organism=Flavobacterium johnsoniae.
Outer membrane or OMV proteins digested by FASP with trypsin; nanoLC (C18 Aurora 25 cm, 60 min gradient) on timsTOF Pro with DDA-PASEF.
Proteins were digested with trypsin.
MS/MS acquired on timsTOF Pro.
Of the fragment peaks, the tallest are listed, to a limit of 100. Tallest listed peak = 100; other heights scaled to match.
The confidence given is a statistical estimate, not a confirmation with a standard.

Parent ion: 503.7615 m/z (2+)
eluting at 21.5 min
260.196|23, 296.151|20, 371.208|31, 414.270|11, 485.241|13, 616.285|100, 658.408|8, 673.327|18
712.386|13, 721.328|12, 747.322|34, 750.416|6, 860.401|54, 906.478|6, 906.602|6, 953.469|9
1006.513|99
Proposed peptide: RVDGGMMLK (confidence 0.99)
Mods: none; Formula: C41H75N13O12S2; Protein match: Large ribosomal subunit protein uL22 (rplV, A5FMZ5); Organism: Flavobacterium johnsoniae; Neutral mass: 1005.508 Da; Peptide ends: one end was not made by the enzyme; Order not shown by the fragments: R1-D3
Ion assignments: 260.196 -> y2, 371.208 -> b3, 485.241 -> b5, 616.285 -> b6, 747.322 -> b7, 860.401 -> b8, 1006.513 -> precursor